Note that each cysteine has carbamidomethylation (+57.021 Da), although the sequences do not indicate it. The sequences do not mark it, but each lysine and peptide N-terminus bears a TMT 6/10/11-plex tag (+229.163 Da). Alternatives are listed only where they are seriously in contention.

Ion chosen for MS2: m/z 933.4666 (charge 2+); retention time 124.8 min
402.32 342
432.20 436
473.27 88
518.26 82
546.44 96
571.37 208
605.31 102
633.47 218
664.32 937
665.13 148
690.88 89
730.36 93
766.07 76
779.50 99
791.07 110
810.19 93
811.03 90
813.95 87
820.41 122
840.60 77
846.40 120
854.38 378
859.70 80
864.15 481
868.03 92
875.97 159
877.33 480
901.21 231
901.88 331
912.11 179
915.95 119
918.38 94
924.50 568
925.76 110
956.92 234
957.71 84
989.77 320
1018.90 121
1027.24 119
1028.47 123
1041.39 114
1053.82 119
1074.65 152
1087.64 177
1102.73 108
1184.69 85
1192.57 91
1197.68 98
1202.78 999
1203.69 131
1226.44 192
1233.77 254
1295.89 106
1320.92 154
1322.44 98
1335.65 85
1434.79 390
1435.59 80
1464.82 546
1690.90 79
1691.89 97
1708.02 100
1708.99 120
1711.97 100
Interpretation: SDNSPFPLDFDQVR - 0.99
Modified residues: only the fixed ones | Matched intensity: 55% | Bond coverage: 9 of 13 | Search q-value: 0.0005 | From protein: Niemann-Pick type protein 1B (PAPYR_1949, A0ABQ8UVJ2) | Position in protein: 181-194 | Observed mass: 1864.919 Da
Labelled peaks:
402.32 342 y3
432.20 436 b2
473.27 88 unknown
518.26 82 a3
546.44 96 b3
571.37 208 unknown
605.31 102 a4
633.47 218 b4
664.32 937 y5
665.13 148 y5 isotope
690.88 89 unknown
730.36 93 b5
766.07 76 unknown
779.50 99 y6
791.07 110 unknown
810.19 93 unknown
811.03 90 unknown
813.95 87 unknown
820.41 122 unknown
840.60 77 unknown
846.40 120 unknown
854.38 378 unknown
859.70 80 b6-H2O
864.15 481 unknown
868.03 92 unknown
875.97 159 unknown
877.33 480 b6
901.21 231 unknown
901.88 331 unknown
912.11 179 unknown
915.95 119 unknown
918.38 94 unknown
924.50 568 precursor-H2O++
925.76 110 unknown
956.92 234 unknown
957.71 84 unknown
989.77 320 y8
1018.90 121 unknown
1027.24 119 unknown
1028.47 123 unknown
1041.39 114 unknown
1053.82 119 unknown
1074.65 152 unknown
1087.64 177 b8
1102.73 108 unknown
1184.69 85 b9-H2O
1192.57 91 unknown
1197.68 98 unknown
1202.78 999 b9
1203.69 131 b9 isotope
1226.44 192 unknown
1233.77 254 y10
1295.89 106 unknown
1320.92 154 y11
1322.44 98 unknown
1335.65 85 unknown
1434.79 390 y12
1435.59 80 y12 isotope
1464.82 546 b11
1690.90 79 unknown
1691.89 97 b13
1708.02 100 unknown
1708.99 120 unknown
1711.97 100 unknown

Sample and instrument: Organism(s): Paratrimastix pyriformis. Sample details: material: cells; tmt channels: differential centrifugation subcellular fractions (LOPIT). Proteolysis was carried out with trypsin. The peptide ions were fragmented by CID; the mass spectrometer was Orbitrap Fusion. Fragment m/z values are accurate only to about 0.5.